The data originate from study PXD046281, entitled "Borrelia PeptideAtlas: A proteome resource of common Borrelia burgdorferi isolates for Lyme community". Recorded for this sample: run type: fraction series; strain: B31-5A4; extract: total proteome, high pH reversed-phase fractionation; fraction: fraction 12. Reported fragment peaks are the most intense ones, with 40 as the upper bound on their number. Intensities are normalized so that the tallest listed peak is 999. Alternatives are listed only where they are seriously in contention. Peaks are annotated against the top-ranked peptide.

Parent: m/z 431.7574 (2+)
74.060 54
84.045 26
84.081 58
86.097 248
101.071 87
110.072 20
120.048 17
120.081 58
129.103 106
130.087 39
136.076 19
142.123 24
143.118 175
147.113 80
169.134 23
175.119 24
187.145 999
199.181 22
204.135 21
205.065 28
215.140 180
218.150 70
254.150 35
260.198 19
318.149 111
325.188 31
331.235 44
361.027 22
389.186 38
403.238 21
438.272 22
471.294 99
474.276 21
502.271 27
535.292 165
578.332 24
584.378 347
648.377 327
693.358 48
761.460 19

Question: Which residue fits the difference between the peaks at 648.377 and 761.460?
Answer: It works out to 113.083, which fits leucine or isoleucine (L/I) (residue mass 113.084).

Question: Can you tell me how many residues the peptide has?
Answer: Number of residues: 8.

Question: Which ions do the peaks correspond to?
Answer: {"y1": 147.113, "y2": 218.150, "y3": 331.235, "y5": 535.292, "y6": 648.377, "y7": 761.460, "b2": 215.140, "y1-H2O": 129.103, "y1-NH3": 130.087, "y5-CH4SO": 471.294, "y6-CH4SO": 584.378, "a1": 74.060, "a2": 187.145, "internal GM[+15.9949]": 205.065, "internal LGM[+15.9949]": 318.149, "internal GM[+15.9949]IA": 389.186, "imm. K-NH3": 84.081, "imm. L/I": 86.097}

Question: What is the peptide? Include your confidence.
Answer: TLLGM[+15.9949]IAK (confidence 0.99)

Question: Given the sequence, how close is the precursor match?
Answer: Compared with the calculated m/z (431.7570), the error amounts to +1.0 ppm.

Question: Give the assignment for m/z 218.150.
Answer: m/z 218.150 represents y2, namely the last 2 residues (AK), charge 1+.